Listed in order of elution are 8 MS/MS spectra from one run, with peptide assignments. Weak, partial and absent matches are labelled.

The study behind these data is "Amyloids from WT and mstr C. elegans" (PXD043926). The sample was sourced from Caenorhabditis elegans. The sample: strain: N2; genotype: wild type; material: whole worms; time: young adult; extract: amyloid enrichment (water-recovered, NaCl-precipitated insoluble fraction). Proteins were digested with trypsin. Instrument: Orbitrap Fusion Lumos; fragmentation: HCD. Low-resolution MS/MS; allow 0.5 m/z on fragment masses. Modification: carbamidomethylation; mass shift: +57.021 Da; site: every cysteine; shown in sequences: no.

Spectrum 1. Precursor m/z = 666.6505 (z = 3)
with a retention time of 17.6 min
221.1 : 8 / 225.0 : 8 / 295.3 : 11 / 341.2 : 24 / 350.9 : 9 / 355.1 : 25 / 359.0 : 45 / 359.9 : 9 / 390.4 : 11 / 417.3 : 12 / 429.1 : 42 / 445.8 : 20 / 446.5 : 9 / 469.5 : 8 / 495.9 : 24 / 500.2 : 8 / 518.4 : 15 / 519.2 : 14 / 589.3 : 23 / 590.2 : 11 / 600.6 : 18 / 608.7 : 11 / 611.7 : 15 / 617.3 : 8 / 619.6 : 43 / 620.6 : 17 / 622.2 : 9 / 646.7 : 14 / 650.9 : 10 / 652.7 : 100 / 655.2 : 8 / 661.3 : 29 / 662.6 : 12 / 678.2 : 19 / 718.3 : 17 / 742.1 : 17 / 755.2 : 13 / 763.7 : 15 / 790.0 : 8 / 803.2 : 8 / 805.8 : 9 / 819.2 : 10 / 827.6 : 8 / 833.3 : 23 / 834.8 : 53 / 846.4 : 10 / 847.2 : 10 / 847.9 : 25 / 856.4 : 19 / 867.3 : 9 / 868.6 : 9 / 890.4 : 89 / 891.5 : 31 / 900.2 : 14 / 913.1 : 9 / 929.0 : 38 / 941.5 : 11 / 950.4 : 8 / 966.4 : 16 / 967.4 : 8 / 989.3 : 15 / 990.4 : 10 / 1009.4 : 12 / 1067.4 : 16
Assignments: 390.4 y3 +SKR | 518.4 y4 +Q | 589.3 y5 +A | 295.3 y5 2+ | 718.3 y6 +E | 833.3 y7 +D | 417.3 y7 2+ | 890.4 y8 +G | 445.8 y8 2+ | 989.3 y9 +V | 763.7 y13 2+ | 827.6 y14 2+ +Q | 856.4 y15 2+ +G | 950.4 y17 2+ +GM | 846.4 b8 | 1009.4 b9 +Y | 500.2 y4-H2O | 590.2 y5 isotope | 891.5 y8 isotope | 990.4 y9 isotope
Call: VGMGQK[Carbamyl]DSYVGDEAQSKR (40%) or something unlisted (60%)

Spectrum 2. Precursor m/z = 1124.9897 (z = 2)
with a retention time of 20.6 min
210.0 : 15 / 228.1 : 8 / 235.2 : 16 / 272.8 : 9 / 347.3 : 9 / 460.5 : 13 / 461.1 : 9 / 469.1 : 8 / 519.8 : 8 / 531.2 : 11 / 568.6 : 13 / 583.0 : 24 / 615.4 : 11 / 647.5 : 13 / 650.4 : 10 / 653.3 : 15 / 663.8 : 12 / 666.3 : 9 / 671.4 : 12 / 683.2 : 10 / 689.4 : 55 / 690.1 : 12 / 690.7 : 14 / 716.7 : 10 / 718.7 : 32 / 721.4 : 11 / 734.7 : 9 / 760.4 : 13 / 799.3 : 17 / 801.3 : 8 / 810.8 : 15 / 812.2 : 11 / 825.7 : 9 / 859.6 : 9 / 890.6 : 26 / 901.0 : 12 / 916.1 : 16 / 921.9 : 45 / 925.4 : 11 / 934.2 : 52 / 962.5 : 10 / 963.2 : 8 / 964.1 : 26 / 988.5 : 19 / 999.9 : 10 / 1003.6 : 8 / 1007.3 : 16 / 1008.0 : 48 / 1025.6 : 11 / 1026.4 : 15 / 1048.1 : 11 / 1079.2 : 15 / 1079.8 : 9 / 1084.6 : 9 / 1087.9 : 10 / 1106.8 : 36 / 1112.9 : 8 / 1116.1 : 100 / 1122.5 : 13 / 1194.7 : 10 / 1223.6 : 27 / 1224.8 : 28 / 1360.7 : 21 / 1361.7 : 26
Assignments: 347.3 y3 +TAR | 460.5 y4 +L | 531.2 y5 +A | 689.4 y7 +GT | 962.5 y10 +TGD | 1122.5 y11 +C | 1223.6 y12 +T | 1360.7 y13 +H | 890.6 y17 2+ | 934.2 y18 2+ +S | 235.2 b2 +AY | 469.1 b4 +FS | 1025.6 b9 | 228.1 y2-H2O | 615.4 y6-NH3 | 671.4 y7-H2O | 799.3 b7-H2O
Call: AYFSCTSAHTCTGDGTALTAR isolated at M+1 (99%)
Theoretical neutral mass: 2246.9685 Da
Cleavages seen: 11 of 20

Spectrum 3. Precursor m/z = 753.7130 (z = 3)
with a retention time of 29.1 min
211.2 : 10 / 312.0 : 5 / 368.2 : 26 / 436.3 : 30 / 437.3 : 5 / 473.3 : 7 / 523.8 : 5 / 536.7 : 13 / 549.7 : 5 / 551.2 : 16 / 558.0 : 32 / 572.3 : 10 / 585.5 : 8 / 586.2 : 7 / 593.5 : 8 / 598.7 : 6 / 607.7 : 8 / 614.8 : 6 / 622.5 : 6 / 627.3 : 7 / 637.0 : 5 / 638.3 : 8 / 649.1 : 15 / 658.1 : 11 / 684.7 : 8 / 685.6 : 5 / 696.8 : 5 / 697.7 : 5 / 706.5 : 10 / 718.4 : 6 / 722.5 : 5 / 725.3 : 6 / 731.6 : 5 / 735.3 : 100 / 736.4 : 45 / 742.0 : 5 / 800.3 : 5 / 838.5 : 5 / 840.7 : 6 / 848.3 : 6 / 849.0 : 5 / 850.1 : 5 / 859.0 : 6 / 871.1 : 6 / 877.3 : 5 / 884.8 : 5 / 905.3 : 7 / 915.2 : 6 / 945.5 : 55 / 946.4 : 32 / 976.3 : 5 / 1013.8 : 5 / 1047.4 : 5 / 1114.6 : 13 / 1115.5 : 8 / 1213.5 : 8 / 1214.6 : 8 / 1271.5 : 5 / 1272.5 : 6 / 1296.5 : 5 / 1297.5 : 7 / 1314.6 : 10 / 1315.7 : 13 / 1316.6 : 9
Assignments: 436.3 y3 +CTR | 551.2 y4 +D | 638.3 y5 +S | 735.3 y6 +P | 368.2 y6 2+ | 848.3 y7 +I | 945.5 y8 +P | 473.3 y8 2+ | 523.8 y9 2+ +T | 915.2 y16 2+ | 1114.6 b10 | 558.0 b10 2+ | 607.7 b11 2+ +V | 1314.6 b12 +T | 658.1 b12 2+ | 706.5 b13 2+ +P | 718.4 y6-NH3 | 649.1 b12-H2O 2+ | 437.3 y3 isotope | 736.4 y6 isotope | 946.4 y8 isotope | 1115.5 b10 isotope
Call: AGMK[Carbamyl]IGRIEDVTPIPSDCTR (40%) or something unlisted (60%)

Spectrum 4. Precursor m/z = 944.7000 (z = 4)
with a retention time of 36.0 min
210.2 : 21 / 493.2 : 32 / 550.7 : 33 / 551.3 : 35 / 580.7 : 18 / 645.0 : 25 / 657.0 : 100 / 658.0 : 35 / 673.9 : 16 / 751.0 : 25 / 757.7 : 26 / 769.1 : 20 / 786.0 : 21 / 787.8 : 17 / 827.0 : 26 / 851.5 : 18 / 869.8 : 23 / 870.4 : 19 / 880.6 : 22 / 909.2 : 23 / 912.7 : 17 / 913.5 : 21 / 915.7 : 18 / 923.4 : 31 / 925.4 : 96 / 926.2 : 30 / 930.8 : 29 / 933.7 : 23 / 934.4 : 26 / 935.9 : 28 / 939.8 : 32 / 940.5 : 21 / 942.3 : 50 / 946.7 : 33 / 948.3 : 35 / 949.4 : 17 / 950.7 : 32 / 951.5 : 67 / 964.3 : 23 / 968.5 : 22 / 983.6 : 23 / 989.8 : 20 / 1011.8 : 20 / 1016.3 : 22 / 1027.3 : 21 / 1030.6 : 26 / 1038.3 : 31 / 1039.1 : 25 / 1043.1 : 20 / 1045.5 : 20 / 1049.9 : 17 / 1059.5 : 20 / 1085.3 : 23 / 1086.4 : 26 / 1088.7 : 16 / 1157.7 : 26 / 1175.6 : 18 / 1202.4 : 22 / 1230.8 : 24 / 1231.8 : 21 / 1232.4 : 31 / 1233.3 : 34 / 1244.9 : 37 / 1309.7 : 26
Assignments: 493.2 y9 2+ | 550.7 y10 2+ +D | 657.0 y12 2+ +PD | 964.3 y17 2+ | 950.7 y25 3+ | 580.7 b10 2+ | 645.0 b11 2+ +E | 1038.3 b18 2+ | 1232.4 b21 2+ +WSD | 968.5 y9-NH3
Call: ALDRIQEVPHEGPMCDLLWSDPDDRGGWGISPR isolated at M+1 (50%) or ALDRIQ[Deamidated]EVPHEGPMCDLLWSDPDDRGGWGISPR (5%) or something unlisted (45%)
A deamidated peptide is hard to tell from a heavier isotope of the unmodified one.

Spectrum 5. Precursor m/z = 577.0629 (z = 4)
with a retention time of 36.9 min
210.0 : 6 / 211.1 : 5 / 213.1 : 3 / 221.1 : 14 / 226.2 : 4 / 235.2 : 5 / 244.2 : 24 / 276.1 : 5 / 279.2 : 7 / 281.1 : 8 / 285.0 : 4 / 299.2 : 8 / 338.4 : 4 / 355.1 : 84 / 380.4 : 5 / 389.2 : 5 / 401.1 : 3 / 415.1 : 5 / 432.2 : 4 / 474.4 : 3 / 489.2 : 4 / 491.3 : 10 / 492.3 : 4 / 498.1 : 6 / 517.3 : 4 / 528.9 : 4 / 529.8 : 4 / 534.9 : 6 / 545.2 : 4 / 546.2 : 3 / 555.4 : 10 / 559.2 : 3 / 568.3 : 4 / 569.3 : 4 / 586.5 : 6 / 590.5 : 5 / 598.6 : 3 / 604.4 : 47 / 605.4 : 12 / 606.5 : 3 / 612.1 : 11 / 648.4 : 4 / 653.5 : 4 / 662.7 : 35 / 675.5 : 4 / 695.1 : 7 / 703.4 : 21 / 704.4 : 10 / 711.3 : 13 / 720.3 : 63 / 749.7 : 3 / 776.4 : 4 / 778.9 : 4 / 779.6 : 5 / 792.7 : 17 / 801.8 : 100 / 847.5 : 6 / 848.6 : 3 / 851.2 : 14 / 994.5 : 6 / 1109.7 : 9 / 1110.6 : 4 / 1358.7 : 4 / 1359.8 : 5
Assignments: none made
Call: no reliable match

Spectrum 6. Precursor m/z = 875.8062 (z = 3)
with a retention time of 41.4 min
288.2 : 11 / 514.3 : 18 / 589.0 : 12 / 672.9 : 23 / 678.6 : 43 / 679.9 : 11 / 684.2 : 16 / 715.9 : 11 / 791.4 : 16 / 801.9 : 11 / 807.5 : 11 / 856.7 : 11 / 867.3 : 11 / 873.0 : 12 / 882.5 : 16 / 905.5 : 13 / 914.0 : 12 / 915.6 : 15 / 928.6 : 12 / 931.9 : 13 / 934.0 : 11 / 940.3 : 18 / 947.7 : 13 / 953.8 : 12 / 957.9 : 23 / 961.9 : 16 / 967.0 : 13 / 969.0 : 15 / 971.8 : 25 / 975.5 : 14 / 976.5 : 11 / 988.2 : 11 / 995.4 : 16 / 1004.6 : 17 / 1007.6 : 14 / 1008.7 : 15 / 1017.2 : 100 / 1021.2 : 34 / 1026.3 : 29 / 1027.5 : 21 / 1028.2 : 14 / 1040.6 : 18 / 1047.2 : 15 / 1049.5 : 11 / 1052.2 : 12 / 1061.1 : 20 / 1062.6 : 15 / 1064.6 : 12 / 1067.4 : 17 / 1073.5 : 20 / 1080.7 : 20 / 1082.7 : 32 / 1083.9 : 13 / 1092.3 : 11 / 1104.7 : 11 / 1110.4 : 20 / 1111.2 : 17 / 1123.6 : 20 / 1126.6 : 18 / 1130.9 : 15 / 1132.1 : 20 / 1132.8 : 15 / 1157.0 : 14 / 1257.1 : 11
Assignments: 715.9 y13 2+ | 791.4 b8 | 928.6 b9 +H | 514.3 b10 2+ +V | 679.9 b13 2+ +PAY | 882.5 b16 2+ +SFK[Carbamyl] | 940.3 b17 2+ +D | 975.5 b18 2+ +A | 1026.3 b19 2+ +T | 1082.7 b20 2+ +I | 1132.1 b21 2+ +V | 1017.2 b19-H2O 2+ | 678.6 b7 or b19-H2O 3+
Call: KGPAPLNLHVPAYSFK[Carbamyl]DATIVIGSS (85%) or something unlisted (15%)
Theoretical neutral mass: 2624.3962 Da
Cleavages seen: 11 of 24

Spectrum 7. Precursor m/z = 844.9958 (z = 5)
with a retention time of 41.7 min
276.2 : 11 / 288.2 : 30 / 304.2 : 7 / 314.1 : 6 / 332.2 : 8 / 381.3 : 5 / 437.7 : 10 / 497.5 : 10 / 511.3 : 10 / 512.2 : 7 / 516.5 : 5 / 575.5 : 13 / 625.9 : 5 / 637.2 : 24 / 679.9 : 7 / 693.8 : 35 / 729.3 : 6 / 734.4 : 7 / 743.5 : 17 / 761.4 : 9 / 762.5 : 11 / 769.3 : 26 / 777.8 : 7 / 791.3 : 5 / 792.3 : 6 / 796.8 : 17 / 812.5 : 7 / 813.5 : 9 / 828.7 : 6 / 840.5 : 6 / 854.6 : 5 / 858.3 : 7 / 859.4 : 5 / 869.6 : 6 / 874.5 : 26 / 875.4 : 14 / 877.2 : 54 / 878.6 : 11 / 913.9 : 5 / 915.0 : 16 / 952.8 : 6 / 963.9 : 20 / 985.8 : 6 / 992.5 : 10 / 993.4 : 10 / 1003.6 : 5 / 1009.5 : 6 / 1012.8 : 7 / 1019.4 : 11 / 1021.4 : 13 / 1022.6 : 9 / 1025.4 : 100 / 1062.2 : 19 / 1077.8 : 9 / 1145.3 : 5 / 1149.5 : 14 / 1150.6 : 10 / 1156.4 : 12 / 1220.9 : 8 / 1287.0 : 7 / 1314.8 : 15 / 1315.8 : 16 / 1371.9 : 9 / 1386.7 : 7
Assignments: 288.2 y2 +IR | 516.5 y4 +ID | 791.3 y6 +CD | 625.9 y10 2+ | 1156.4 y20 2+ | 1314.8 y23 2+ +GME | 877.2 y23 3+ | 304.2 b2 +FR | 761.4 b6 | 381.3 b6 2+ | 874.5 b7 +L | 437.7 b7 2+ | 1021.4 b8 +F | 511.3 b8 2+ | 1149.5 b9 +Q | 575.5 b9 2+ | 276.2 a2 | 875.4 b7 isotope | 1022.6 b8 isotope | 1150.6 b9 isotope
Call: FRCPEALFQPSFLGMESAGIHETSYN[Deamidated]SIMKCDIDIR (75%) or something unlisted (25%)

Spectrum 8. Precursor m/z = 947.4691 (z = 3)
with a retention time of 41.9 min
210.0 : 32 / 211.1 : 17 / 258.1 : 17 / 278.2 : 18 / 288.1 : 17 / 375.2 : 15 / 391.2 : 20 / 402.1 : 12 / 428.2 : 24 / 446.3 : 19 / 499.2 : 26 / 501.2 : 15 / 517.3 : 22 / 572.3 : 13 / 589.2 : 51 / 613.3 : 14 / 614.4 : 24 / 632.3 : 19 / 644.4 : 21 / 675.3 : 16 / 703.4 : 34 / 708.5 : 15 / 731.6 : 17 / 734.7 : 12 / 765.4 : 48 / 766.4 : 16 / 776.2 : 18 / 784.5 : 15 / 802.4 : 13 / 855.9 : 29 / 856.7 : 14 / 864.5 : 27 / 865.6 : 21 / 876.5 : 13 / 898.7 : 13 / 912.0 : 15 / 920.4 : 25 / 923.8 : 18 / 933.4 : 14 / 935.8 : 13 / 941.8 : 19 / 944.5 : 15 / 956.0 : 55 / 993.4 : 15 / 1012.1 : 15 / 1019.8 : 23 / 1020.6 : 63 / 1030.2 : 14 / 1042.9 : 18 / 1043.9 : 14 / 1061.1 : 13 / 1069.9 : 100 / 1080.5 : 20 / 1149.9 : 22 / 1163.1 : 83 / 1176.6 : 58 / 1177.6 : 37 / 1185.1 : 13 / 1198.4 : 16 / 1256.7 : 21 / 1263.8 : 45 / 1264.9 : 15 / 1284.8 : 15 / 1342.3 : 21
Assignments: 278.2 y2 +MK | 391.2 y3 +L | 708.5 y6 +AFV | 765.4 y7 +G | 864.5 y8 +V | 1176.6 y11 +PSQ | 589.2 y11 2+ | 1263.8 y12 +S | 920.4 y17 2+ | 956.0 y18 2+ +A | 1069.9 y20 2+ +VE | 1198.4 y22 2+ +AW | 446.3 b5 | 517.3 b6 +A | 703.4 b7 +W | 802.4 b8 +V | 428.2 b5-H2O | 499.2 b6-H2O | 784.5 b8-H2O | 941.8 prec-H2O 3+ | 766.4 y7 isotope | 1177.6 y11 isotope | 1264.9 y12 isotope
Call: ASN[Deamidated]GDAWVEAQGKVYSPSQVGAFVLMK (80%) or something unlisted (20%)